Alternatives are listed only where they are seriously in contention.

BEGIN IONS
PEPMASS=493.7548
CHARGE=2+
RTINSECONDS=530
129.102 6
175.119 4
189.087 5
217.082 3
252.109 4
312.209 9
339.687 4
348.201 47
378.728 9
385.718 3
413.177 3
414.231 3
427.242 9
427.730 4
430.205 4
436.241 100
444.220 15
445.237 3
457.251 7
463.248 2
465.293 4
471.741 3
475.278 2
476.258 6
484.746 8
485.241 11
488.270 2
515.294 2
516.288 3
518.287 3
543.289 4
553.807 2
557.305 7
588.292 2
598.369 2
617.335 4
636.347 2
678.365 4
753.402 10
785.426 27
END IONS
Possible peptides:
- DTGRLPGRD | 99%
Molecular formula: C39H67N15O15 | Precursor error: +1.0 ppm | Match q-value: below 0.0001 | Protein match: LPS biosynthesis protein-like protein (Amuc_1750, B2UML2) | Precursor neutral mass: 985.495 Da | Order taken from the database: G3-R4, P6-D9
Peaks accounted for:
189.087,a2
217.082,b2
348.201,y6-H2O 2+
385.718,y7 2+
413.177,b4-NH3
427.730,y8-NH3 2+
430.205,b4
436.241,y8 2+
444.220,y4
484.746,parent-H2O 2+
485.241,parent-NH3 2+
515.294,a5
543.289,b5
557.305,y5
753.402,y7-NH3

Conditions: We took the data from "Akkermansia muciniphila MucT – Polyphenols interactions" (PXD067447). Species: Akkermansia muciniphila ATCC BAA-835. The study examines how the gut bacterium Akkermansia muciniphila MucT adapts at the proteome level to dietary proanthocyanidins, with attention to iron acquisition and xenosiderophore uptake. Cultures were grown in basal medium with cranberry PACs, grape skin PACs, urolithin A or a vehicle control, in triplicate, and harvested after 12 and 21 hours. The sample: strain: MucT (ATCC BAA-835); material: cells; medium: basal medium; treatment: vehicle control; time: 12 h. The proteins were cleaved with trypsin. Instrument = Orbitrap Exploris 480; fragmentation = HCD.